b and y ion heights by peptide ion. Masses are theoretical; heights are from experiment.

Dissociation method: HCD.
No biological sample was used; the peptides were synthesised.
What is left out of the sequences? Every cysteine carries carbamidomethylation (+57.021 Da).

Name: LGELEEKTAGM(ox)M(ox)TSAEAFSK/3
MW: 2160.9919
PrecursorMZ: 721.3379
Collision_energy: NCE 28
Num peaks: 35
147.113 89 y1+
171.113 468 b2+
234.145 244 y2+
300.155 999 b3+
381.213 158 y3+
413.239 182 b4+
452.250 154 y4+
494.226 74 y9++
542.282 128 b5+
567.744 83 y10++
581.293 135 y5+
588.284 71 b11++
596.255 100 y11++
631.773 27 y12++
652.330 174 y6+
661.802 19 b12++
671.325 76 b6+
712.326 68 b13++
739.362 429 y7+
746.345 253 y14++
810.866 579 y15++
840.410 320 y8+
855.882 20 b16++
875.387 920 y16++
931.929 776 y17++
964.934 58 b18++
971.504 105 b9+
987.445 231 y9+
996.450 189 y18++
1024.961 681 y19++
1028.526 66 b10+
1175.561 24 b11+
1191.502 76 y11+
1262.539 53 y12+
1363.587 65 y13+

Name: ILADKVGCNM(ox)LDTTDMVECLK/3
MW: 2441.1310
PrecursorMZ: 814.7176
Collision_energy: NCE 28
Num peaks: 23
147.113 199 y1+
227.175 999 b2+
260.197 144 y2+
298.213 91 b3+
413.239 66 b4+
420.228 290 y3+
486.253 97 b9++
549.270 309 y4+
559.770 159 b10++
640.403 176 b6+
648.339 227 y5+
673.826 67 b12++
697.424 89 b7+
774.873 69 b14++
779.379 181 y6+
857.455 83 b8+
894.406 357 y7+
971.498 88 b9+
995.454 233 y8+
1108.489 290 y19++
1211.528 334 y10+
1231.617 98 b11+
1324.612 125 y11+

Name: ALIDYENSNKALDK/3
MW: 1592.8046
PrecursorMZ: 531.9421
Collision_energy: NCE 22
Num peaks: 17
147.113 9 y1+
185.128 168 b2+
262.140 7 y2+
298.213 20 b3+
375.224 5 y3+
413.239 7 b4+
445.241 6 y8++
446.261 5 y4+
509.762 20 y9++
591.293 99 y10++
648.807 393 y11++
705.345 999 b6+
705.349 999 y12++
761.891 39 y13++
775.431 4 y7+
889.474 8 y8+
1148.558 2 b10+

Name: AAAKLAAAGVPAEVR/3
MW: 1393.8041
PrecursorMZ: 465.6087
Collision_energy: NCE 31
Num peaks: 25
143.081 24 b2+
175.119 69 y1+
214.119 7 b3+
274.187 133 y2+
286.164 662 y5++
334.708 23 b8++
335.698 4 y6++
342.214 12 b4+
363.219 23 b9++
403.230 83 y3+
455.298 33 b5+
470.764 3 y10++
474.267 205 y4+
526.335 34 b6+
571.320 999 y5+
591.354 3 y12++
597.372 62 b7+
626.872 3 y13++
668.409 20 b8+
670.388 10 y6+
725.430 345 b9+
727.410 35 y7+
798.447 5 y8+
824.499 38 b10+
940.521 5 y10+

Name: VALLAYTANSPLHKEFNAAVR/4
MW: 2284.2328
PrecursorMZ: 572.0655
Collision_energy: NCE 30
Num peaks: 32
171.113 560 b2+
175.119 95 y1+
284.197 374 b3+
345.224 46 y3+
397.281 66 b4+
416.262 73 y4+
427.907 42 y11+++
467.759 40 y8++
468.318 43 b5+
518.611 74 y14+++
530.305 42 y5+
536.288 127 y9++
552.294 237 y15+++
592.830 50 y10++
606.648 240 y16+++
630.327 199 y17+++
641.357 417 y11++
668.022 63 y18+++
676.372 39 b13++
677.373 121 y6+
684.873 218 y12++
741.894 441 y13++
777.413 755 y14++
803.466 54 b8+
806.416 128 y7+
827.937 999 y15++
909.468 400 y16++
934.510 82 y8+
935.497 41 b17++
944.987 429 y17++
1001.529 55 y18++
1071.569 37 y9+

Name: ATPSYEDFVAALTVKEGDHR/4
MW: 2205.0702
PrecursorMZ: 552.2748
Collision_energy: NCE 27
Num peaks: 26
173.092 191 b2+
175.119 32 y1+
312.178 328 y2+
352.193 14 y9+++
371.186 29 y6++
375.872 23 y10+++
399.551 108 y11+++
420.720 30 y7++
432.574 42 y12+++
471.244 141 y8++
484.226 26 y4+
527.786 170 y9++
563.304 274 y10++
598.823 999 y11++
613.269 48 y5+
648.357 218 y12++
678.669 638 y18+++
721.891 54 y13++
741.364 32 y6+
764.310 29 b7+
779.405 70 y14++
843.926 50 y15++
911.378 36 b8+
925.458 71 y16++
941.480 30 y8+
968.974 58 y17++